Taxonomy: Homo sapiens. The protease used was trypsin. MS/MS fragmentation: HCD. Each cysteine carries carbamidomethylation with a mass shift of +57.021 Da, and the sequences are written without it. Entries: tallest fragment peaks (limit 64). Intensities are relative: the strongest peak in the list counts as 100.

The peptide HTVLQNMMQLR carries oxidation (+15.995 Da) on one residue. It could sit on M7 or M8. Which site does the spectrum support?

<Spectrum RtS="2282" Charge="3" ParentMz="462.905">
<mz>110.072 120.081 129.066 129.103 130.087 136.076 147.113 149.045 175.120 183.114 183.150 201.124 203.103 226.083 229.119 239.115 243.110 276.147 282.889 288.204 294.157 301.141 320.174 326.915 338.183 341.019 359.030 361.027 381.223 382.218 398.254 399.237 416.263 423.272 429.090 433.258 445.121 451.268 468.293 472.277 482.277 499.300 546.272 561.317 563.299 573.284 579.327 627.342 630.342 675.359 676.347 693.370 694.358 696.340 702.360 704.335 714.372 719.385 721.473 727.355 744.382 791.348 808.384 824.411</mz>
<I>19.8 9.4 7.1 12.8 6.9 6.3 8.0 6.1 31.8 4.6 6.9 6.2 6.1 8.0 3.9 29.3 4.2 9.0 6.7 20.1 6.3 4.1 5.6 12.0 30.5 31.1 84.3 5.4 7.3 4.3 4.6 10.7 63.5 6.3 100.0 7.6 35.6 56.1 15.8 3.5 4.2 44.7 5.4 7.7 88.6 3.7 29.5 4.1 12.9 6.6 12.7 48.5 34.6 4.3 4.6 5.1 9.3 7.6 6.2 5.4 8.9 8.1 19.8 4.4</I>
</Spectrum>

The evidence from y4 at 563.299 and b7 at 824.411 fits M8 and not M7. Site: M8. Peptide: HTVLQNMM[+15.9949]QLR.

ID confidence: confident
Assignments:
- 563.299: y4
- 416.263: y3
- 451.268: b4
- 693.370: b6
- 499.300: y4-CH4SO
- 175.120: y1
- 338.183: b3
- 579.327: b5
- 239.115: b2
- 288.204: y2
- 110.072: Imm-H
- 808.384: y6
- 630.342: y5-CH4SO
- 676.347: b6-NH3
- 399.237: y3-NH3
- 744.382: y6-CH4SO
- 561.317: b5-H2O
- 433.258: b4-H2O
- 675.359: b6-H2O
- 423.272: a4
- 201.124: int TV
- 320.174: b3-H2O
- 546.272: y4-NH3
- 398.254: y3-H2O
- 183.114: int TV-H2O
- 824.411: b7
- 243.110: int QN